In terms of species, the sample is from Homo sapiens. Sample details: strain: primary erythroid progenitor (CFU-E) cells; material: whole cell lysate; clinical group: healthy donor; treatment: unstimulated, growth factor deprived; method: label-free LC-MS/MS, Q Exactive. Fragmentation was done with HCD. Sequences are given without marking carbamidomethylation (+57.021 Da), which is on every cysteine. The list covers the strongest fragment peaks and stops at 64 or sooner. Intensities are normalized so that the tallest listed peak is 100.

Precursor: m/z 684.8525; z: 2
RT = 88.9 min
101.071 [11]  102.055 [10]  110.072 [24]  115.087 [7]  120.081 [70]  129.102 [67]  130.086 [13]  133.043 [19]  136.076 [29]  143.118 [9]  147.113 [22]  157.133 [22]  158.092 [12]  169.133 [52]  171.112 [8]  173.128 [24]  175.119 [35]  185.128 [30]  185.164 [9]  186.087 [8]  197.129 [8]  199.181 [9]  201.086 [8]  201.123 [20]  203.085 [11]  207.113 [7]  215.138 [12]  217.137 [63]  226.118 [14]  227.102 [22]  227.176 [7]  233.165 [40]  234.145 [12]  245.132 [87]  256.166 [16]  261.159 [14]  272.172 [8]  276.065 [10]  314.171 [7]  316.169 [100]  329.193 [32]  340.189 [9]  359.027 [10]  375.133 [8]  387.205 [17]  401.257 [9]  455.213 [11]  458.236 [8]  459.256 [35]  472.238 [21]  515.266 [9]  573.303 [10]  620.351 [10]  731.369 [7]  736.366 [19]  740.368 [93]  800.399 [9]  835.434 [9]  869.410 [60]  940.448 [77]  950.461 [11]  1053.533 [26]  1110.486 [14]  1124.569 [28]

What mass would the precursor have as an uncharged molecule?
In daltons, 1367.690, from (m/z − 1.00728) × 2.

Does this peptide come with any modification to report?
Modifications to report: none.

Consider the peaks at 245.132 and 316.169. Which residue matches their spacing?
The peaks are 71.037 apart, matching alanine (A) with residue mass 71.037.

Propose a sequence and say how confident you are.
LMALAEGPGAEGPR (0.99)

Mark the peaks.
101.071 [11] [unassigned]  102.055 [10] [immonium E]  110.072 [24] [unassigned]  115.087 [7] [unassigned]  120.081 [70] [unassigned]  129.102 [67] [unassigned]  130.086 [13] [unassigned]  133.043 [19] [unassigned]  136.076 [29] [unassigned]  143.118 [9] [unassigned]  147.113 [22] [unassigned]  157.133 [22] [int AL-CO]  158.092 [12] [y1-NH3]  169.133 [52] [unassigned]  171.112 [8] [unassigned]  173.128 [24] [unassigned]  175.119 [35] [y1]  185.128 [30] [int AL]  185.164 [9] [unassigned]  186.087 [8] [unassigned]  197.129 [8] [unassigned]  199.181 [9] [unassigned]  201.086 [8] [int AE]  201.123 [20] [unassigned]  203.085 [11] [int MA]  207.113 [7] [unassigned]  215.138 [12] [unassigned]  217.137 [63] [a2]  226.118 [14] [int PGA]  227.102 [22] [unassigned]  227.176 [7] [unassigned]  233.165 [40] [unassigned]  234.145 [12] [unassigned]  245.132 [87] [b2]  256.166 [16] [int ALA]  261.159 [14] [unassigned]  272.172 [8] [y2]  276.065 [10] [unassigned]  314.171 [7] [int LAE]  316.169 [100] [b3]  329.193 [32] [y3]  340.189 [9] [unassigned]  359.027 [10] [unassigned]  375.133 [8] [unassigned]  387.205 [17] [int MALA]  401.257 [9] [unassigned]  455.213 [11] [unassigned]  458.236 [8] [y4]  459.256 [35] [unassigned]  472.238 [21] [unassigned]  515.266 [9] [unassigned]  573.303 [10] [unassigned]  620.351 [10] [unassigned]  731.369 [7] [unassigned]  736.366 [19] [unassigned]  740.368 [93] [y8]  800.399 [9] [unassigned]  835.434 [9] [unassigned]  869.410 [60] [y9]  940.448 [77] [y10]  950.461 [11] [unassigned]  1053.533 [26] [y11]  1110.486 [14] [unassigned]  1124.569 [28] [y12]

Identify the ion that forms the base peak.
Peak m/z 316.169 -> b3: the first 3 residues (LMA), charge 1+.

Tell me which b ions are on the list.
b2 and b3.